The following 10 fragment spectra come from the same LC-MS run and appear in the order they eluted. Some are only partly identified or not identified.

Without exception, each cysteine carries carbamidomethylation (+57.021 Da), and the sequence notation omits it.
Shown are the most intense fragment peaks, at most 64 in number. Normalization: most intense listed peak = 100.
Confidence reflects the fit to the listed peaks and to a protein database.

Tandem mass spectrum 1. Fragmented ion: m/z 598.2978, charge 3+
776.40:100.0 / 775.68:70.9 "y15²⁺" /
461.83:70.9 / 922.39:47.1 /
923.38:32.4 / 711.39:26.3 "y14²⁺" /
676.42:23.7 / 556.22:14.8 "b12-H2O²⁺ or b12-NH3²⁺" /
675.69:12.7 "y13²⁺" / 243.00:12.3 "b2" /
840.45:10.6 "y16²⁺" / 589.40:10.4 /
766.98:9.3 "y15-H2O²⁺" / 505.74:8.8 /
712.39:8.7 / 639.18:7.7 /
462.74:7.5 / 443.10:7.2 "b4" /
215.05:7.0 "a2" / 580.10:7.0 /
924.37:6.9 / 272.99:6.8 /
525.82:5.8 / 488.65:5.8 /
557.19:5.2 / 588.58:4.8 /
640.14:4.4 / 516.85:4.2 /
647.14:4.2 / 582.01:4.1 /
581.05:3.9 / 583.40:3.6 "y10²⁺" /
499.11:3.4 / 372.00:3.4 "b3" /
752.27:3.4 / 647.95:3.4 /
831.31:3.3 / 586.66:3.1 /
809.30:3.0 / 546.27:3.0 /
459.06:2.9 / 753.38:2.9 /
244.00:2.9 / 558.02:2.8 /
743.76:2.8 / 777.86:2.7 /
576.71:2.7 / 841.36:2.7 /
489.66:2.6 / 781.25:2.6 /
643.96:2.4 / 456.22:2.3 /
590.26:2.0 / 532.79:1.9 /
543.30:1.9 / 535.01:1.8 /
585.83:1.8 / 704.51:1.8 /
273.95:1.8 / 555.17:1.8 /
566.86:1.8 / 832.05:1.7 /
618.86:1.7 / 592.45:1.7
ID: LEEAGGATSAQIEM[Oxidation]NKK - 90%; or EIEGSQVTFDVAWSPK - 5%
The evidence is split between these peptides.

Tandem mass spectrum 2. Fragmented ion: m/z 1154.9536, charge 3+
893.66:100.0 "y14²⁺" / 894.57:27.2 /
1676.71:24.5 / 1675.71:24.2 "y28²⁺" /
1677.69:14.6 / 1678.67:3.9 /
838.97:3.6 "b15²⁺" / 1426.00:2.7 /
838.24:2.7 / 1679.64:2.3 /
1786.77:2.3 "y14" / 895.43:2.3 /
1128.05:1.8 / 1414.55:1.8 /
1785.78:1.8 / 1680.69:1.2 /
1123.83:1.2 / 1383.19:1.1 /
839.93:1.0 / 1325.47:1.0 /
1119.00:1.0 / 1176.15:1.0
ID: LVHWCHGAPGVIHVLLQAYQVFKEEKYLK - 60%; or something else - 40%

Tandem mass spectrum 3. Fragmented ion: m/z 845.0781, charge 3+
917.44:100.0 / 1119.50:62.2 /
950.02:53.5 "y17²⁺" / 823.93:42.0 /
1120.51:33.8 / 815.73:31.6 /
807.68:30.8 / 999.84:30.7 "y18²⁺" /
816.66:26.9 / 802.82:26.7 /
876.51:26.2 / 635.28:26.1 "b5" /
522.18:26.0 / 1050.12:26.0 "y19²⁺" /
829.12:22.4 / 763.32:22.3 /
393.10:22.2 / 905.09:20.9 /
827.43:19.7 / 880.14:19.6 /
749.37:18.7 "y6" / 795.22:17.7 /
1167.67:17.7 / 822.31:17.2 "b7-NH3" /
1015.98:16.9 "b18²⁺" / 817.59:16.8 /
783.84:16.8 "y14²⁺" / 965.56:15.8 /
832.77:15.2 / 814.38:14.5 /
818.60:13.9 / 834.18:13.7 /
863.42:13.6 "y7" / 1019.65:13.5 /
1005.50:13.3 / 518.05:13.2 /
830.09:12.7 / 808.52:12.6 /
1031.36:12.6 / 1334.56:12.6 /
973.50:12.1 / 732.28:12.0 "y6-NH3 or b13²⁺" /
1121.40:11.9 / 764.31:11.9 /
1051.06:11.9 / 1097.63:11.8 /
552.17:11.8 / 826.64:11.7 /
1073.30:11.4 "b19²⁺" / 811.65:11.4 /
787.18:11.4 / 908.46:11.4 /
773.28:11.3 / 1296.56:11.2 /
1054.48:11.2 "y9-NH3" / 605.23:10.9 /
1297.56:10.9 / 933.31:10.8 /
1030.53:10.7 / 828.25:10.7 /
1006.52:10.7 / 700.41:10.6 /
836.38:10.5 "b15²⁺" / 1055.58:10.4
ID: [Acetyl]-MNFTVGFKPLLGDAHNMDNLEK - 90%

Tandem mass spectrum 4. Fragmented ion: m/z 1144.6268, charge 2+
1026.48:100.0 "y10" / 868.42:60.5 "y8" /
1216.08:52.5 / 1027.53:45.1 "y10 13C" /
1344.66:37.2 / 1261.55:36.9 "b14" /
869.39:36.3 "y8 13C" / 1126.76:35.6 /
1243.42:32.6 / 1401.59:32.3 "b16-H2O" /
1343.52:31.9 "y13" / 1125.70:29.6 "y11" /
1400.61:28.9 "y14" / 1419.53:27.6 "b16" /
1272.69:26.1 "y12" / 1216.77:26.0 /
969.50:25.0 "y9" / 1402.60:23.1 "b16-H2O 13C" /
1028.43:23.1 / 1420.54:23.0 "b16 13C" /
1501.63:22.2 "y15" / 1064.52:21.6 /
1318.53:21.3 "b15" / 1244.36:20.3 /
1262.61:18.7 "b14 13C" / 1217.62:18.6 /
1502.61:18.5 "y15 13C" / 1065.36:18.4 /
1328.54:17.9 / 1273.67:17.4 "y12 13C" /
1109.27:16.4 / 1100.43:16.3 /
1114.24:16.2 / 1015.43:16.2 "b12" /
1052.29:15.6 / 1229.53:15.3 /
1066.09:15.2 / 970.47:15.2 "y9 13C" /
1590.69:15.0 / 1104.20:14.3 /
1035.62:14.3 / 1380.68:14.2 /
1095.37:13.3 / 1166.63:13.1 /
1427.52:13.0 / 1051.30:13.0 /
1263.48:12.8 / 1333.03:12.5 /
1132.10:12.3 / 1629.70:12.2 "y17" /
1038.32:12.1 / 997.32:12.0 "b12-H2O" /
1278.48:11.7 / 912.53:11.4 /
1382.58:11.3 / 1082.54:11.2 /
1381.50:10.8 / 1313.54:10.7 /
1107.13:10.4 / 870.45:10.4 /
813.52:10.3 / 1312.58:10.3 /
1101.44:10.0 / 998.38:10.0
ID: ALIGMTAGATGAFVGTPAEVALIR picked at isotope +1 - 90%

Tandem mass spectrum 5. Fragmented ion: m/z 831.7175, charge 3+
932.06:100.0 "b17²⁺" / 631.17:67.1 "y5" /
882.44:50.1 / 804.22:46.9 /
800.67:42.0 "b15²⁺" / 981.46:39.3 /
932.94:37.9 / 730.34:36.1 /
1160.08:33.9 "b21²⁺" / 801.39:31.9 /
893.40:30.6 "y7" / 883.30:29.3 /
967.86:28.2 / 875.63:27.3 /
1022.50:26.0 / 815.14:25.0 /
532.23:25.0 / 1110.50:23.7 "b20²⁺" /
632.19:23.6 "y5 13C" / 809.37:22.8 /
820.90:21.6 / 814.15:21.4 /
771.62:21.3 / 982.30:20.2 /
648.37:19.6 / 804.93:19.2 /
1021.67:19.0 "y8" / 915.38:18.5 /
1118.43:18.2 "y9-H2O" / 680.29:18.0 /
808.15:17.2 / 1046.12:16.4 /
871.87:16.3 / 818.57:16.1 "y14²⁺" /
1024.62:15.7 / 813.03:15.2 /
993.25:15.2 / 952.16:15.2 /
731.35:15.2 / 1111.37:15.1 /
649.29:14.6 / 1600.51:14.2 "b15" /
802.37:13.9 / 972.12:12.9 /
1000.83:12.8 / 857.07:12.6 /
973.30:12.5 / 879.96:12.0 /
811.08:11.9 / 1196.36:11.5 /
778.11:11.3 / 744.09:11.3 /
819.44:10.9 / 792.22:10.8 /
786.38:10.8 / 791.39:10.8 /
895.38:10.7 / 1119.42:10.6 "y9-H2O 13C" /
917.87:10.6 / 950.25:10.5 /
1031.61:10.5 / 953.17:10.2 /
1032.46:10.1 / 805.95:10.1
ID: DGM[Oxidation]QEHSGSLVSLDQDM[Oxidation]QTKVR - 90%

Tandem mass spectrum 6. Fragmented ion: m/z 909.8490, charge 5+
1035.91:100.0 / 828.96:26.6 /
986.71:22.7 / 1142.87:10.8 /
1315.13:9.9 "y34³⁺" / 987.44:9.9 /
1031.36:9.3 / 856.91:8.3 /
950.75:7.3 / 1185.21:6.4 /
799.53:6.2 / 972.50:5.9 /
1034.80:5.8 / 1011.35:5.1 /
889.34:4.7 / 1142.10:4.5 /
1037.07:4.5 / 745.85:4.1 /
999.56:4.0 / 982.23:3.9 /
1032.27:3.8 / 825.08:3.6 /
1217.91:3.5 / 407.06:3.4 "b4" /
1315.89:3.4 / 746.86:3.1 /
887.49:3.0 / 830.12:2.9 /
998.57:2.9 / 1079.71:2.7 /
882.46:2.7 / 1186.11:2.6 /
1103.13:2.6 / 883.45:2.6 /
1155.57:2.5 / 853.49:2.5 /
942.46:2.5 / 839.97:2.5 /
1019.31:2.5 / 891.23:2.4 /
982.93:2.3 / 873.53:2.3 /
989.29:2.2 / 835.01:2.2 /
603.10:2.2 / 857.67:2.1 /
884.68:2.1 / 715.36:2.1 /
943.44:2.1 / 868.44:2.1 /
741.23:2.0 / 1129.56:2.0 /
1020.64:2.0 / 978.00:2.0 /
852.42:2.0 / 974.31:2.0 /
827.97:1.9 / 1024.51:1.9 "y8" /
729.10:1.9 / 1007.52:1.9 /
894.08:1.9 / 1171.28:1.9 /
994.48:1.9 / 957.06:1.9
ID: YGGEPVGSFVQPCLRPLMPAIAHALFMDITHDNECPIVHR - 90%

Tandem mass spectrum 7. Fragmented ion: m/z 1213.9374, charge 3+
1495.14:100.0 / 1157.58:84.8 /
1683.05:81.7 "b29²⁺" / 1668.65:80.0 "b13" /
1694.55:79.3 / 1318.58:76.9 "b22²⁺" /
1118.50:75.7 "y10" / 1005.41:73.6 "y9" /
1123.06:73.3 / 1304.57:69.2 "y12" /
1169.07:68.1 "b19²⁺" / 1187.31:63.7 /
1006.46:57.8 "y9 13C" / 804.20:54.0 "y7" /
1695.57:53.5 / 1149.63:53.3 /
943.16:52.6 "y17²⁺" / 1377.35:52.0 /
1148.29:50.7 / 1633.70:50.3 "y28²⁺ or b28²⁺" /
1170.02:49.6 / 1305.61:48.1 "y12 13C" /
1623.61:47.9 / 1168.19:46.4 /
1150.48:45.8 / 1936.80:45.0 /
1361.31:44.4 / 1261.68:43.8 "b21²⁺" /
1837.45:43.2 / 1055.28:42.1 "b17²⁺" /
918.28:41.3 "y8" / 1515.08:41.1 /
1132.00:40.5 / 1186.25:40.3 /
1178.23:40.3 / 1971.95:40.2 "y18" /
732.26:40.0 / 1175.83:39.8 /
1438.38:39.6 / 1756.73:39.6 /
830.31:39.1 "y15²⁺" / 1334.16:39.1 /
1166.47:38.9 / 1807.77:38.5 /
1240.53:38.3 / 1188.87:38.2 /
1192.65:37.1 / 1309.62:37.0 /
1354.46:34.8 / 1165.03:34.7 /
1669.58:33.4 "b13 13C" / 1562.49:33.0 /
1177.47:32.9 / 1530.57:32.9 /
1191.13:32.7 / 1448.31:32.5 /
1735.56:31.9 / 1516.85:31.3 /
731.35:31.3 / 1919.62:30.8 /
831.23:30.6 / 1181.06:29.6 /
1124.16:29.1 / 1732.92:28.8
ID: FVQICKEEDFMQLSPQELISVISNDSLNVEK - 90%

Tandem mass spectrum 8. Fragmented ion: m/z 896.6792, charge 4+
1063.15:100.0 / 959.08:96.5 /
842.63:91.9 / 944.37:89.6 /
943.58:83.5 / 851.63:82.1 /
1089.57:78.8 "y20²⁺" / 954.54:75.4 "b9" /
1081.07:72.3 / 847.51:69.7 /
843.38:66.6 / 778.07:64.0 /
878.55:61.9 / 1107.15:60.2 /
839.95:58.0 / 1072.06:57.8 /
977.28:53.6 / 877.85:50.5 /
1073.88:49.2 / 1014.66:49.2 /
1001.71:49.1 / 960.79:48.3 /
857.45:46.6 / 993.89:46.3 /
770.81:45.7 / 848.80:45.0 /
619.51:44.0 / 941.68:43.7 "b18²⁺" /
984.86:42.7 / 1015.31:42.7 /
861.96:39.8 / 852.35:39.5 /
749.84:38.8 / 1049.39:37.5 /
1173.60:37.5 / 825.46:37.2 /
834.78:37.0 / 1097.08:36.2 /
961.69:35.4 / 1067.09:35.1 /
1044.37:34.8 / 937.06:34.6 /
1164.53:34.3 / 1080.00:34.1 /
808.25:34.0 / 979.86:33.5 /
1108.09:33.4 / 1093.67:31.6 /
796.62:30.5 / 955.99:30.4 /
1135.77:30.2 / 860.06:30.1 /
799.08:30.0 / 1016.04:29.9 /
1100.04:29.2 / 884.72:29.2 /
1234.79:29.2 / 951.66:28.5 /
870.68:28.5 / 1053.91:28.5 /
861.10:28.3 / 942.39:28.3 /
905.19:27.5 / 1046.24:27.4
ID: AMEDAHLDAILILGEAFASEEPFDFGTQSTTEK - 90%

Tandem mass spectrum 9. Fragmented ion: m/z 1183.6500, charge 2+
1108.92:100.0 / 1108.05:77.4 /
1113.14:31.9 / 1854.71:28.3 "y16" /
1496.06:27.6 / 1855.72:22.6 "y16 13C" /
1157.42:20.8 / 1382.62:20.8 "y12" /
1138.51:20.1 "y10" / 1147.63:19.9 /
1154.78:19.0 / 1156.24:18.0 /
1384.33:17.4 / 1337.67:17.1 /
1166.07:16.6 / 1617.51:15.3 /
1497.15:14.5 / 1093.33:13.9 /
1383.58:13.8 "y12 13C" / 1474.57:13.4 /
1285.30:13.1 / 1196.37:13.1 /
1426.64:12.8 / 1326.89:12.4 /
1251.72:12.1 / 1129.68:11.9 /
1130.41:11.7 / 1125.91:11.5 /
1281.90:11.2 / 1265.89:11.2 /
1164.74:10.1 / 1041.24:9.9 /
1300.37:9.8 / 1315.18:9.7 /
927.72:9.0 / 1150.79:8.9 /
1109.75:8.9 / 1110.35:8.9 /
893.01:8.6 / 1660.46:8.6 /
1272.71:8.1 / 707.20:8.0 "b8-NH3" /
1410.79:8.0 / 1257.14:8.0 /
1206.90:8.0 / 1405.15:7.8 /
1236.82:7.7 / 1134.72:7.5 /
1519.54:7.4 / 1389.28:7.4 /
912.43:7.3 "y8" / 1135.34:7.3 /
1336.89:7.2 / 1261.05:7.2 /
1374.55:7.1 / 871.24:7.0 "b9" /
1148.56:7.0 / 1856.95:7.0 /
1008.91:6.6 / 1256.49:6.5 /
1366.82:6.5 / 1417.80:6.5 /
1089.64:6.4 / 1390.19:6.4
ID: VGAGNLPDFLPFLLAQIEAQPR - 90%

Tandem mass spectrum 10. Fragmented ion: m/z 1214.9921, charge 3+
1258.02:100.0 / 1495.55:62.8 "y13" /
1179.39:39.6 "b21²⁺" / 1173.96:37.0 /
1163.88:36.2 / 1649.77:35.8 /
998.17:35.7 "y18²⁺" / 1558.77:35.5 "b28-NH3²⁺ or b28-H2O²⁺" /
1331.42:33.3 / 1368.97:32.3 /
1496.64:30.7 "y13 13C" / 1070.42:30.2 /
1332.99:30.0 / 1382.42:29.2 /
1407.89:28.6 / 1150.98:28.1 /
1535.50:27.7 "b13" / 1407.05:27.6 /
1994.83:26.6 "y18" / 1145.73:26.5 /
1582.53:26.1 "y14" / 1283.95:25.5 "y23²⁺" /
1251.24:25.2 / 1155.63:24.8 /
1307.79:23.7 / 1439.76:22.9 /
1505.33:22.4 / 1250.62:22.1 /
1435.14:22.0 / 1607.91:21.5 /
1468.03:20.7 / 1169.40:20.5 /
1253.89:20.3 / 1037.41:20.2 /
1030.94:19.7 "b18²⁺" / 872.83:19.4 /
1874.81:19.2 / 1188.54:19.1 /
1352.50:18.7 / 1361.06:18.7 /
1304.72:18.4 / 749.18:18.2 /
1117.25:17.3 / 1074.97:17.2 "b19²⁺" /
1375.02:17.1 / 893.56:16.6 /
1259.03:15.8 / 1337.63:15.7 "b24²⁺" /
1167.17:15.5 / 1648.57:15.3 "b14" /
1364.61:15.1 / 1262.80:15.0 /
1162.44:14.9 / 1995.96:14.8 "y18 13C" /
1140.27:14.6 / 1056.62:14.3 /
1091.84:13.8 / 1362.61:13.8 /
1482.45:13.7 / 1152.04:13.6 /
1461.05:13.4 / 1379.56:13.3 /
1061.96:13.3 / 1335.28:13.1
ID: KSPVLQYLFFLAQIPIAMSPLSNNSLFLEYAK - 90%

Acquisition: Peptides were produced with trypsin as the protease. Fragmented using CID. Fragment tolerance: 0.5 m/z.